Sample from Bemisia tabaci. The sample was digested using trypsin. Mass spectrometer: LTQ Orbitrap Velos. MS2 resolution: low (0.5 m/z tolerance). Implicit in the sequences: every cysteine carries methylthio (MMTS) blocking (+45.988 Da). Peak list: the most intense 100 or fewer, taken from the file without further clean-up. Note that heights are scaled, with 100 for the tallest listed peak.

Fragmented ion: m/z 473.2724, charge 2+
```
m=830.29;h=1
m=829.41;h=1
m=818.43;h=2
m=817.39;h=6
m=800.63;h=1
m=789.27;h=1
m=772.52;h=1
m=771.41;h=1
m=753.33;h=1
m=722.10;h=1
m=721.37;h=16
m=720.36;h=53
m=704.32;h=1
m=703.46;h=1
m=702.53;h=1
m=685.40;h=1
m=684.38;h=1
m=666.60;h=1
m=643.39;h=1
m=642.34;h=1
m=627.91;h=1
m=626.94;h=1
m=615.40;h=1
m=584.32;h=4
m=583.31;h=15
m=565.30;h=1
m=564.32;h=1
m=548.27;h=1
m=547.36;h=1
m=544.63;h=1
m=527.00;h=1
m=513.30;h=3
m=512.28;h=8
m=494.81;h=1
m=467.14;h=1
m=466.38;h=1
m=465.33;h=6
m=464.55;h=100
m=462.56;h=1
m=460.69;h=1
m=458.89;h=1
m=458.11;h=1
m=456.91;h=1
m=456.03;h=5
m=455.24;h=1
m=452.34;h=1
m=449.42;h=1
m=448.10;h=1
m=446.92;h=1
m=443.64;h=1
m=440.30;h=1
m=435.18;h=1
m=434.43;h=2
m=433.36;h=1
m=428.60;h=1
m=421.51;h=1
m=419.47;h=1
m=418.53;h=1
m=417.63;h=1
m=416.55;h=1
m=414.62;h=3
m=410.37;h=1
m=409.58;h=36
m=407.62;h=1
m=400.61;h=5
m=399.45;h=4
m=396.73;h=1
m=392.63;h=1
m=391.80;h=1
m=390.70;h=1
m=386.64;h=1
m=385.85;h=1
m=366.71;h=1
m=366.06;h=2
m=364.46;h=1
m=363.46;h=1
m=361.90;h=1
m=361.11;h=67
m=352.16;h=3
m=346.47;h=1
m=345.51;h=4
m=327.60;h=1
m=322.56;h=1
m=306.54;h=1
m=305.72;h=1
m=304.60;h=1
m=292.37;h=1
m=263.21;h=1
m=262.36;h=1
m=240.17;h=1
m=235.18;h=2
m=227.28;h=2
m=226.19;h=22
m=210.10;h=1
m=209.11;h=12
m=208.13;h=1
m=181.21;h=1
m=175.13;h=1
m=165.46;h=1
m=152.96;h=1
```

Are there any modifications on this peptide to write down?
No, nothing to report.

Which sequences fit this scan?
KPHAIHSR
Confidence: firm, 99%
Other contenders: none

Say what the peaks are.
209.11: b2-NH3+
226.19: b2+
361.11: y6++
409.58: y7++
464.55: precursor-H2O++
512.28: y4+
513.30: y4+ isotope
583.31: y5+
584.32: y5+ isotope
720.36: y6+
721.37: y6+ isotope
817.39: y7+
818.43: y7+ isotope

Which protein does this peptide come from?
Ribosomal protein L19 (BEMITA_LOCUS5629, A0A9P0A8V8), residues 53 to 60.